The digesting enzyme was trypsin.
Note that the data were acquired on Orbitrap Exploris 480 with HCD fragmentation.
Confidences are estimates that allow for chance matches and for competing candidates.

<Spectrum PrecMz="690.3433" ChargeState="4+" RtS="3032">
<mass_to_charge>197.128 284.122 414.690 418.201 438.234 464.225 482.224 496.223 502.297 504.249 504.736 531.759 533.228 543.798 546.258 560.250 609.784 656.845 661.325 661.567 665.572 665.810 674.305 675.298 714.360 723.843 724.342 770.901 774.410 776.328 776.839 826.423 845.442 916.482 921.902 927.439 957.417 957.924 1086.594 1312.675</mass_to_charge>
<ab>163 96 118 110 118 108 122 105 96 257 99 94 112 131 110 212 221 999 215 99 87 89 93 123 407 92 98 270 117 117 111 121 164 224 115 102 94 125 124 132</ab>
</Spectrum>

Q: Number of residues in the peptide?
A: The peptide is 25 residues long.

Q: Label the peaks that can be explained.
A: 197.128: b2, 284.122: PEG internal, 418.201: y3, 438.234: y12+++, 464.225: b9++, 533.228: y4, 543.798: y10++, 609.784: b11++, 656.845: y12++, 661.325: y5, 665.572: y24++++, 714.360: y13++, 723.843: b13++, 724.342: b13++ iso1, 770.901: y14++, 774.410: y6, 826.423: y15-NH3++, 845.442: y7, 916.482: y8, 927.439: b9, 1086.594: y10, 1312.675: y12

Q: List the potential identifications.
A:
  VPVAHHDGNYQIDPEGLAALKDQDR - near certain, 99%